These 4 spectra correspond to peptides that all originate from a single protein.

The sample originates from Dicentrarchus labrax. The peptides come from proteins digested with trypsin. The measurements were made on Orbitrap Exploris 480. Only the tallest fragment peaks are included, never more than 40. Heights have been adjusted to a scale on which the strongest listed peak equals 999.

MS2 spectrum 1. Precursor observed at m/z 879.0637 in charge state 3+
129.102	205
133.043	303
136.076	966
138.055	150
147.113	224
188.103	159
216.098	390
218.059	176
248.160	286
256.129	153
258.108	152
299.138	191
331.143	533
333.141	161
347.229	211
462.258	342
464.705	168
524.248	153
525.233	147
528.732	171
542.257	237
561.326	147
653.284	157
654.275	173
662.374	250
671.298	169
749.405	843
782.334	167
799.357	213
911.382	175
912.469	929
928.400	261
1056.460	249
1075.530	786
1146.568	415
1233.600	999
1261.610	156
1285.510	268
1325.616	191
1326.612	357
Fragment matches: 147.11 y1 | 248.16 y2 | 347.23 y3 | 462.26 y4 | 561.33 y5 | 662.37 y6 | 749.41 y7 | 912.47 y8 | 1075.53 y9 | 1146.57 y10 | 1233.60 y11 | 216.10 b2 | 542.26 b6 | 671.30 b7 | 799.36 b8 | 928.40 b9 | 1056.46 b10 | 129.10 y1-H2O | 524.25 b6-H2O | 525.23 b6-NH3 | 653.28 b7-H2O | 654.28 b7-NH3 | 782.33 b8-NH3 | 911.38 b9-NH3 | 1285.51 b12-H2O | 188.10 a2 | 256.13 int TGP | 258.11 int EQ | 133.04 imm. C(cam) | 136.08 imm. Y
Putative peptide: NTGPTAEQEQC(+57.02)SVSAYYSTVDVTK
Chance of being right: 99%
Next best: nothing close

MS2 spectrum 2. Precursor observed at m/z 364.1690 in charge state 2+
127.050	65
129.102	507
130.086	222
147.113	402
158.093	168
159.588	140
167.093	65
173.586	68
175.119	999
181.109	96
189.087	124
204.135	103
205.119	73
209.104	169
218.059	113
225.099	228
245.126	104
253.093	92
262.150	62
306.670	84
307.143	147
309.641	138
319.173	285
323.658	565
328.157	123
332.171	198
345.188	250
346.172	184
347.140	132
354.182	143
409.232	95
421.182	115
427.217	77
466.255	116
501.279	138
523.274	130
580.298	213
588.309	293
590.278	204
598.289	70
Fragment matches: 175.12 y1 | 409.23 y3 | 466.26 y4 | 523.27 y5 | 580.30 y6 | 158.09 y1-NH3 | 332.17 p-CH4SO++
Putative peptide: M(+15.99)GGGPHR
Chance of being right: 99%
Next best: nothing close

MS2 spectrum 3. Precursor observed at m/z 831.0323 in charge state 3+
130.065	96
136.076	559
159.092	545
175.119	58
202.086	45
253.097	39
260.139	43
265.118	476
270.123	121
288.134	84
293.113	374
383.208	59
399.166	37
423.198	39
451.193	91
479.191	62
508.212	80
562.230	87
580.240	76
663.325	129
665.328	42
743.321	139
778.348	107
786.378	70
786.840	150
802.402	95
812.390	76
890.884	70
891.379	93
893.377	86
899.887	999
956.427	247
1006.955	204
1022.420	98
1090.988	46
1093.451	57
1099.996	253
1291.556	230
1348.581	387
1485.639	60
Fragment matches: 175.12 y1 | 663.33 y5 | 778.35 y6 | 893.38 y7 | 1022.42 y8 | 1093.45 y9 | 1291.56 y11 | 1348.58 y12 | 1485.64 y13 | 743.32 y13++ | 786.84 y14++ | 899.89 y16++ | 956.43 y17++ | 1006.96 y18++ | 1100.00 y19++ | 293.11 b2 | 479.19 b3 | 580.24 b4 | 890.88 y16-H2O++ | 891.38 y16-NH3++ | 1090.99 y19-H2O++ | 562.23 b4-H2O | 265.12 a2 | 451.19 a3 | 260.14 int WT-CO | 270.12 int WT-H2O | 288.13 int WT | 508.21 int PESHG | 136.08 imm. Y | 159.09 imm. W
Putative peptide: YEWTLPESHGPTAEDDNC(+57.02)LTR
Chance of being right: 99%
Next best: nothing close

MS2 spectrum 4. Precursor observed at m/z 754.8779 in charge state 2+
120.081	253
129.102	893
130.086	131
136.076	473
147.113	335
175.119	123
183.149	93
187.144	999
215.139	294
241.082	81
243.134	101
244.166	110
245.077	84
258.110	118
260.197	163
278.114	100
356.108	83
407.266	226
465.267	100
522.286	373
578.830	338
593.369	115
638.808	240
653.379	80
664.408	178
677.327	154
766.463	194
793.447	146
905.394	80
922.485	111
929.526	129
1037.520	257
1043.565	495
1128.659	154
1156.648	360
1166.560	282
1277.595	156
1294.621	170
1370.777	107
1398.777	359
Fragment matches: 147.11 y1 | 260.20 y2 | 407.27 y3 | 593.37 y5 | 664.41 y6 | 793.45 y7 | 922.49 y8 | 1037.52 y9 | 1166.56 y10 | 1294.62 y11 | 215.14 b2 | 129.10 y1-H2O | 130.09 y1-NH3 | 1277.60 y11-NH3 | 638.81 y11-H2O++ | 187.14 a2 | 245.08 int ED | 258.11 int QE | 120.08 imm. F
Putative peptide: TLQEDEEASVFLK
Chance of being right: 99%
Next best: nothing close

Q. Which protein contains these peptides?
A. Hephaestin (cp, A0A8C4EIT7).

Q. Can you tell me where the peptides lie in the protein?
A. TLQEDEEASVFLK (49-61), YEWTLPESHGPTAEDDNCLTR (161-181), NTGPTAEQEQCSVSAYYSTVDVTK (849-872), MGGGPHR (969-975).

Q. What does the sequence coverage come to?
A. 65 out of 1115 residues (6%).